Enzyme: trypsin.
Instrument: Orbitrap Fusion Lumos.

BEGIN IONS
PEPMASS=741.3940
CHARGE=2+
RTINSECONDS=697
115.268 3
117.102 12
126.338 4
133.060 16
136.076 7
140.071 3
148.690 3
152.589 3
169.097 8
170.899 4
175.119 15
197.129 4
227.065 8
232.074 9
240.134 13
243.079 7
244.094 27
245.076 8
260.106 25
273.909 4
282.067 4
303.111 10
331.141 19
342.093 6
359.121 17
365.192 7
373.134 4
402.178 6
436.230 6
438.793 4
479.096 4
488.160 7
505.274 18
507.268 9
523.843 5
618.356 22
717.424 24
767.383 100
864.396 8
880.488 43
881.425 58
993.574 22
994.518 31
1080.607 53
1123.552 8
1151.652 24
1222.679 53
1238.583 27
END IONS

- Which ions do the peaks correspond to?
  1080.607,y10+
1222.679,y12+
880.488,y8+
260.106,b2+
1151.652,y11+
717.424,y7+
993.574,y9+
618.356,y6+
331.141,b3+
505.274,y5+
175.119,y1+
303.111,int C(cam)AA
232.074,int C(cam)A
136.076,imm(Y)
402.178,b4+

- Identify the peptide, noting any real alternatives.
  VC(cam)AASLYVLGTATR 99%

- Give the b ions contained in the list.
  b2, b3 and b4.